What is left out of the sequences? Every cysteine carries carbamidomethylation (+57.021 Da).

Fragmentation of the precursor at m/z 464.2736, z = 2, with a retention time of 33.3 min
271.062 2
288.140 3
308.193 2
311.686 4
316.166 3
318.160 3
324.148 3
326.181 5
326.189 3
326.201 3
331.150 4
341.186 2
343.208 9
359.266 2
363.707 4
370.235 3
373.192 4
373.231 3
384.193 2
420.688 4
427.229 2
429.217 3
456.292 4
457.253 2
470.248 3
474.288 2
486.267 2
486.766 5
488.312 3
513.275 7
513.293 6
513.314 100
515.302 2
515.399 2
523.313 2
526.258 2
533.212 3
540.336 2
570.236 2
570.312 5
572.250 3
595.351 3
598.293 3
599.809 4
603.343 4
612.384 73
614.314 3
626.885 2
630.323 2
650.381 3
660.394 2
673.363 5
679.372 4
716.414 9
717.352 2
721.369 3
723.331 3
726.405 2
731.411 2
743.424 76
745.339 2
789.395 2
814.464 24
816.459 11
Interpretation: IAMVGLPAR (0.99)
Modifications: none | Formula: C41H74N12O10S | Monoisotopic mass: 926.5372 Da | Mass error: -4.9 ppm | Intensity explained: 63% | Backbone bonds with an ion: 6 of 8 | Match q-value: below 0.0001 | From protein: ABC transporter ATP-binding protein (CCNA_02404, A0A0H3C8Z9) | Taxon: Caulobacter vibrioides | Measured neutral mass: 926.533 Da | Residues whose order the peaks leave open: P7-R9
Assignments: {"513.314": "y5+", "743.424": "y7+", "612.384": "y6+", "814.464": "y8+", "343.208": "y3+", "326.181": "y3-NH3+", "456.292": "y4+", "363.707": "y7-NH3++", "595.351": "y6-NH3+", "316.166": "b3+", "726.405": "y7-NH3+"}

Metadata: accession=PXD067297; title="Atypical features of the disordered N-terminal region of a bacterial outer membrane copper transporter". Species of origin: Caulobacter vibrioides NA1000. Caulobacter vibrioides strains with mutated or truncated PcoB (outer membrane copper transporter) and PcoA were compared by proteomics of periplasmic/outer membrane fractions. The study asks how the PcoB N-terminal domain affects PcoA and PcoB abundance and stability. The digesting enzyme was trypsin. Which instrument? timsTOF Pro.